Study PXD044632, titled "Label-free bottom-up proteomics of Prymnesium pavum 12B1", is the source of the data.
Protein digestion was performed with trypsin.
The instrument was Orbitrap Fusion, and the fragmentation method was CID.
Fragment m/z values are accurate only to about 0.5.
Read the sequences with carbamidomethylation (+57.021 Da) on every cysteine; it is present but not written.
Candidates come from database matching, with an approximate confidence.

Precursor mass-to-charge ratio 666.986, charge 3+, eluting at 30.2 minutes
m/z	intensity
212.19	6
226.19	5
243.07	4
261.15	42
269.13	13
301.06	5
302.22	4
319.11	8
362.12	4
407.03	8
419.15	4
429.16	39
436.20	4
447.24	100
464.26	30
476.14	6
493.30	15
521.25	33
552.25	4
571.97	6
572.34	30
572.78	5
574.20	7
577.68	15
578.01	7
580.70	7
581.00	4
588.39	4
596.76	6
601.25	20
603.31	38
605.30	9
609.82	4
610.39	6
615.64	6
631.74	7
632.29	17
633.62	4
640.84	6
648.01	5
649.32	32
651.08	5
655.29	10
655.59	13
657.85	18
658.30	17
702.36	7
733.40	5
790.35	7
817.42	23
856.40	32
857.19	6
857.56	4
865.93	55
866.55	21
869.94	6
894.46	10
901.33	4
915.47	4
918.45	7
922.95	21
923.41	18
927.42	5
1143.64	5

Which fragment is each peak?
* 212.19 = b3
* 261.15 = y2
* 269.13 = b4
* 429.16 = b9(2+)
* 572.34 = y11(2+)
* 574.20 = b7-17
* 577.68 = y16(3+)
* 605.30 = b12(2+)
* 640.84 = y12(2+)
* 658.30 = y6-18
* 702.36 = b8-17
* 733.40 = y7
* 790.35 = y8
* 817.42 = y15(2+)
* 856.40 = b9
* 865.93 = y16(2+)
* 869.94 = b18(2+)
* 894.46 = y17(2+)
* 918.45 = y9
* 922.95 = y18(2+)
* 1143.64 = y11

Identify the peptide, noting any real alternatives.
{"GPGGPPQQHPQQGGMGNINK": "99%"}

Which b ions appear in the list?
b3, b4, b9, b12 and b18.

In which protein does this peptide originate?
RRM domain-containing protein (AB1Y20_001594, A0AB34KE32), residues 126 to 145.

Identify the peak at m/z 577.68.
Identity of m/z 577.68: y16(3+) - the last 16 residues (PPQQHPQQGGMGNINK), charge 3+.